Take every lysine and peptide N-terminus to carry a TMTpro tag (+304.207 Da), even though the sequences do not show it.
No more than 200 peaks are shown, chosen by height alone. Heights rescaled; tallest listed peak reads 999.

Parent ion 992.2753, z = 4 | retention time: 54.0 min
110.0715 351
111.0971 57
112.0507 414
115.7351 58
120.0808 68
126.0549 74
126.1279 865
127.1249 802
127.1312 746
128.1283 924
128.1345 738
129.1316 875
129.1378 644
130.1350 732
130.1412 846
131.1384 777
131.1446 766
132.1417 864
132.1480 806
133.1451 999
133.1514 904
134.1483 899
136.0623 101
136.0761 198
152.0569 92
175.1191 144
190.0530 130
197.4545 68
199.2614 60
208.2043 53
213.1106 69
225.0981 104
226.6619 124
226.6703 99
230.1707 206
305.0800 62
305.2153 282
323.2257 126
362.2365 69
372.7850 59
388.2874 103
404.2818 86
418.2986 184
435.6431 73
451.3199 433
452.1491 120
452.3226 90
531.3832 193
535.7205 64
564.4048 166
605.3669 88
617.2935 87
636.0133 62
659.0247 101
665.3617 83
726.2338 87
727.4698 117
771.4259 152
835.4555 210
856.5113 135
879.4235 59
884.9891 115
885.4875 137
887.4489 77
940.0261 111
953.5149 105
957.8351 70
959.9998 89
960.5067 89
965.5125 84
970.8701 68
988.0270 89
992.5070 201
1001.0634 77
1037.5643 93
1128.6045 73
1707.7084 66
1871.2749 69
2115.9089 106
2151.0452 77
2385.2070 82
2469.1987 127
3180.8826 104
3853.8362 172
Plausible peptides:
#1 FLKGQDEDQVHSVPIAQM[+15.9949]GNYQEYLK (very likely)
Mods: oxidation on M18
Calculated monoisotopic mass: 3965.0815 Da
Mass error: -2.4 ppm
Explained intensity: 75%
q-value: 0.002
Protein's organism: Homo sapiens
Residues whose order the peaks leave open: F1-D8, S12-Q22
Annotation:
m/z 451.3199: y1
m/z 564.4048: y2
m/z 727.4698: y3
m/z 856.5113: y4
m/z 771.4259: b8^2
m/z 835.4555: b9^2
m/z 884.9891: b10^2
m/z 953.5149: b11^2
m/z 636.0133: b11^3
m/z 1037.5643: b13-H2O^2
m/z 988.0270: precursor-NH3^4
m/z 110.0715: immonium H
m/z 120.0808: immonium F
m/z 136.0761: immonium Y
m/z 305.2153: tag ion
m/z 126.1279: reporter ion
m/z 127.1249: reporter ion
m/z 127.1312: reporter ion
m/z 128.1283: reporter ion
m/z 128.1345: reporter ion
m/z 129.1316: reporter ion
m/z 129.1378: reporter ion
m/z 130.1350: reporter ion
m/z 130.1412: reporter ion
m/z 131.1384: reporter ion
m/z 131.1446: reporter ion
m/z 132.1417: reporter ion
m/z 132.1480: reporter ion
m/z 133.1451: reporter ion
m/z 133.1514: reporter ion
m/z 134.1483: reporter ion
m/z 452.3226: y1 isotope
m/z 885.4875: b10^2 isotope

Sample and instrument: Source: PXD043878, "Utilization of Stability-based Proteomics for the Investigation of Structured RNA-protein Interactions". Taxon: Homo sapiens. Sample conditions: strain: LNCaP; material: nuclear lysate. Digestion enzyme: trypsin. For these measurements the instrument was Orbitrap Exploris 480 and fragmentation was done by HCD.